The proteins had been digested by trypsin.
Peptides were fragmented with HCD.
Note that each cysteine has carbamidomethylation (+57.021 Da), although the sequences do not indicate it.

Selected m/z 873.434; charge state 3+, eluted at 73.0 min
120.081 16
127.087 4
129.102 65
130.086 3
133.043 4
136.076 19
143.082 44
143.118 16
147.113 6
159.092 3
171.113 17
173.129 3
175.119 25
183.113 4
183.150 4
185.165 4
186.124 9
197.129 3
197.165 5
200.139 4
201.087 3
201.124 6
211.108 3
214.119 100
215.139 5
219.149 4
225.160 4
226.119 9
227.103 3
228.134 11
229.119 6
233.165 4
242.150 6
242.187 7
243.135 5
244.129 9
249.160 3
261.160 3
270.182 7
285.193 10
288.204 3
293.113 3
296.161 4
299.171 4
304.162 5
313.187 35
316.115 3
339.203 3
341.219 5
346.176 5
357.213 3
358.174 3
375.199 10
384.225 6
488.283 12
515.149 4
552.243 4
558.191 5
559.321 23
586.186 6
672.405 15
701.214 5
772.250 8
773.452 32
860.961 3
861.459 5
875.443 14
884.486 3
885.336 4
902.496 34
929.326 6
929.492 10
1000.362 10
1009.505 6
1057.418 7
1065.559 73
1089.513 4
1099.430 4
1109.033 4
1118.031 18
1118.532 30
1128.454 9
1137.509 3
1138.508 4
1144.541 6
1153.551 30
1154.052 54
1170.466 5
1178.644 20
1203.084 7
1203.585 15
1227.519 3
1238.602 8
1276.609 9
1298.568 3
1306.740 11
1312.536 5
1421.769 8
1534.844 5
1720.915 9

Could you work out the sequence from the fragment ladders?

Precursor (3+) at m/z 873.434: neutral mass 2617.280 Da.

We read the y series from the C-terminus, starting from water plus a proton (19.018):
y1 175.119: +156.101 = R
y2 304.162: +129.043 = E
y3 375.199: +71.037 = A
y4 488.283: +113.084 = L/I
y5 559.321: +71.038 = A
y6 672.405: +113.084 = L/I
y7 773.452: +101.047 = T
y8 902.496: +129.044 = E
y9 1065.559: +163.063 = Y
y10 1178.644: +113.085 = L/I
y11 1306.740: +128.096 = K
y12 1421.769: +115.029 = D
y13 1534.844: +113.075 = L/I
y? 1720.915: +186.071 = possibly W, or A + D, or E + G
Difference between MH+ and the last y ion: 897.37 = an unresolved gap

From a start of one proton (1.007), the b ions read from the N-terminal end:
b? 143.082: +142.075 = maybe A + A
b? 214.119: +71.037 = A
b? 313.187: +99.068 = V
b? 384.225: +71.038 = A
b? 1312.536: +928.311 = an unresolved gap

Given the precursor mass, the b ion at 384.225 and the y ion at 1720.915 break bonds that are 514.15 apart: an unresolved gap

Sequence with mass gaps: (142.075 Da)AVA(514.15 Da)(186.071 Da)LDKLYETLALAER. Leu and Ile weigh the same, so both are written L.

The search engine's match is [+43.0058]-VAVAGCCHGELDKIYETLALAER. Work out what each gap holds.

The gap of 142.075 is [+43.0058]-V, calculated 142.074.
The gap of 514.15 is GC[+57.0215]C[+57.0215]H, calculated 514.142.
The gap of 186.071 is GE, calculated 186.064.
The peptide's calculated mass is 2617.263 Da.

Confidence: 99%
Fragment annotation: Imm-C(cam) = 133.043; Imm-Y = 136.076; b1 = 143.082; internal-AV-CO = 143.118; internal-AV = 171.113; y1 = 175.119; a2 = 186.124; internal-TL-H2O = 197.129; internal-AE = 201.087; internal-LD-CO = 201.124; b2 = 214.119; internal-TL = 215.139; internal-VAG = 228.134; internal-LD = 229.119; internal-AVA = 242.150; internal-KI = 242.187; internal-EL = 243.135; internal-DK = 244.129; a3 = 285.193; internal-YE = 293.113; internal-AVAG = 299.171; y2 = 304.162; b3 = 313.187; internal-LDK = 357.213; y3-NH3 = 358.174; y3 = 375.199; b4 = 384.225; y4 = 488.283; internal-GCCH = 515.149; y5 = 559.321; y6 = 672.405; y7 = 773.452; y15++ = 860.961; y15++ iso1 = 861.459; y8-H2O = 884.486; y8 = 902.496; y16++ = 929.492; y17++ = 1009.505; y9 = 1065.559; y18++ = 1089.513; y19-H2O++ = 1109.033; y19++ = 1118.031; y19++ iso1 = 1118.532; y20-H2O++ = 1144.541; y20++ = 1153.551; y20++ iso1 = 1154.052; y10 = 1178.644; y21++ = 1203.084; y21++ iso1 = 1203.585; y22++ = 1238.602; y11 = 1306.740; b12 = 1312.536; y12 = 1421.769; y13 = 1534.844; y15 = 1720.915